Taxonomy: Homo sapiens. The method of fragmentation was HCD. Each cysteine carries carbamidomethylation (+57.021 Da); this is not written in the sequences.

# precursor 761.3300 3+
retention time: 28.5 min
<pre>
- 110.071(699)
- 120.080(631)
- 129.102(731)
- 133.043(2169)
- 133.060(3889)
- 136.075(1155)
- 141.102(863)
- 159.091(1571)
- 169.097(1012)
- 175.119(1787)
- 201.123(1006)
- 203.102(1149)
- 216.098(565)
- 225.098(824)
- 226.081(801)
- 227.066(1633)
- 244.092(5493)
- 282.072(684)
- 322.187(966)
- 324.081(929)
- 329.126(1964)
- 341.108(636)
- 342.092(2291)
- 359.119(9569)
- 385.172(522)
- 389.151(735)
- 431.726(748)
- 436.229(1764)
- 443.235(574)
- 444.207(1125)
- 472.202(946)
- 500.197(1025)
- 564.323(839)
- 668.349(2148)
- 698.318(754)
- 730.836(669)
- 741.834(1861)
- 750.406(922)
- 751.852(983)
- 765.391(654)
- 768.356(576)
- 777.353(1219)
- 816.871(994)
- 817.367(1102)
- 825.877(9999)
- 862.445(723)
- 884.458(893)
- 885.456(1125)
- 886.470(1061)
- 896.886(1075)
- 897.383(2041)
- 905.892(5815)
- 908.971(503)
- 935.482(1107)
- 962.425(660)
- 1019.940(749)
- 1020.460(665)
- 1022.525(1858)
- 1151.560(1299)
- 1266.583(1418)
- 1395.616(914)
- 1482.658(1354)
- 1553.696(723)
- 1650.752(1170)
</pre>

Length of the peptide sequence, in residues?
19 amino acid residues.

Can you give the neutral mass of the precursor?
From (m/z − 1.00728) × 3 we get 2280.968 Da.

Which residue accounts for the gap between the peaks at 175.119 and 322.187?
Peak-to-peak difference 147.068; matches phenylalanine (F), residue mass 147.068.

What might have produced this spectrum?
DQDICPASEDESGQWKNFR, 99%

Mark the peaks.
y14(2+): 825.88
b3: 359.12
y15(2+): 905.89
b2: 244.09
b3-17: 342.09
immonium C(cam): 133.04
y15-17(2+): 897.38
int(CPA): 329.13
y12(2+): 741.83
y1: 175.12
y3: 436.23
b2-17: 227.07
immonium W: 159.09
y10: 1266.58
y12: 1482.66
y9: 1151.56
y13(2+): 777.35
y14: 1650.75
a4: 444.21
y7: 935.48
y14-17(2+): 817.37
y15-18(2+): 896.89
int(PASED): 500.20
int(PA): 169.10
y14-18(2+): 816.87
y2: 322.19
b4: 472.20
y5: 750.41
y11: 1395.62
int(PA-28): 141.10
y4: 564.32
b2-18: 226.08
y11(2+): 698.32
y17(2+): 1019.94
int(DIC): 389.15
y13: 1553.70
b3-18: 341.11
immonium F: 120.08
a2: 216.10
int(PASE): 385.17

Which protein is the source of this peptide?
Glutamyl aminopeptidase (ENPEP, Q07075), residues 74 to 92.

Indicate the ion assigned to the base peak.
m/z 825.877 is assigned as y14(2+), that is, the last 14 residues (PASEDESGQWKNFR), charge 2+.

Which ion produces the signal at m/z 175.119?
The peak at m/z 175.119 comes from y1, that is, the last residue (R), charge 1+.

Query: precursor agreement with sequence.
Calculated m/z: 761.3308; error: -1.1 ppm.